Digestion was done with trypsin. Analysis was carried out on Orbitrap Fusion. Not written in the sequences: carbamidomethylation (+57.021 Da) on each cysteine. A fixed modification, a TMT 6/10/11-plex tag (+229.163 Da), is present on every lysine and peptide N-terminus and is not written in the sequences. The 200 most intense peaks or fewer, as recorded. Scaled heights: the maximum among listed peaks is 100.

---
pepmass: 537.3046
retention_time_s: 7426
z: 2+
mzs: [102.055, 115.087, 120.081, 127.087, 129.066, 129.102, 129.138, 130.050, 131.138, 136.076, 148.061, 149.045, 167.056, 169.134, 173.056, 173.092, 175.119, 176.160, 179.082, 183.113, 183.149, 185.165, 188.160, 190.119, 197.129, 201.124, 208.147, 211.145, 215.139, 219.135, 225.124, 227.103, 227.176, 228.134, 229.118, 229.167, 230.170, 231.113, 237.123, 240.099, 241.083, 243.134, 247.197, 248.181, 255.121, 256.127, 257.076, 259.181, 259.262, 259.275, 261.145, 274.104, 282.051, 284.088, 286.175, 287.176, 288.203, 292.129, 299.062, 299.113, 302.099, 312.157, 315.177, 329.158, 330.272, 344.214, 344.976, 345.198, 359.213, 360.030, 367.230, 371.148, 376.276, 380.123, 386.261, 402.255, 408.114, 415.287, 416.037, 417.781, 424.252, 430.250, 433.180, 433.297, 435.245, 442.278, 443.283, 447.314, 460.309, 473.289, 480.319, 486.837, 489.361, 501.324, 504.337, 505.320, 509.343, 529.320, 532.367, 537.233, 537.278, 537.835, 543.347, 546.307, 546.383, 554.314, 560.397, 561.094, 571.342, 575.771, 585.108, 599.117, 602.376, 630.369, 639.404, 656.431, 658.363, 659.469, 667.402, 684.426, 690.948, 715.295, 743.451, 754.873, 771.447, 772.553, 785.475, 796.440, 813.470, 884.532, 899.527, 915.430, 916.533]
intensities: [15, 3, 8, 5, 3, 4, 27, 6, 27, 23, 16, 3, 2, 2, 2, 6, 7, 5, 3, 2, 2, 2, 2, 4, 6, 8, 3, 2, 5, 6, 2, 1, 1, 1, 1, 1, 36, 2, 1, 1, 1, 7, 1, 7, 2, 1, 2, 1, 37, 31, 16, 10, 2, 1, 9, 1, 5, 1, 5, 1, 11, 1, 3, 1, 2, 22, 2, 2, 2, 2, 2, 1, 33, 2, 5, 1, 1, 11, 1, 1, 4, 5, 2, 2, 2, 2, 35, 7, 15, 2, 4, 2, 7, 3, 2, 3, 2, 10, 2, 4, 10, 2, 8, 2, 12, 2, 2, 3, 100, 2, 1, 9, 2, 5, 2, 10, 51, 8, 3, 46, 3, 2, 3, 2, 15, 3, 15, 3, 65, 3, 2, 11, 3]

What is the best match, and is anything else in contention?
NVQLELE
Estimated probability: 95%
Close rivals: none found

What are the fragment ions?
imm. E (102.055), reporter (129.138), y1-H2O (130.050), reporter (131.138), y1 (148.061), intact tag (230.170), y2-H2O (243.134), y2 (261.145), b1 (344.214), a2 (415.287), b2 (443.283), a3 (543.347), b3-NH3 (554.314), b3 (571.342), a4 (656.431), b4-NH3 (667.402), b4 (684.426), a5 (785.475), b5-NH3 (796.440), b5 (813.470)

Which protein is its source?
RNA-binding protein Hfq (hfq, O31796), residues 67 to 73.

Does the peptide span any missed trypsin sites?
No, none.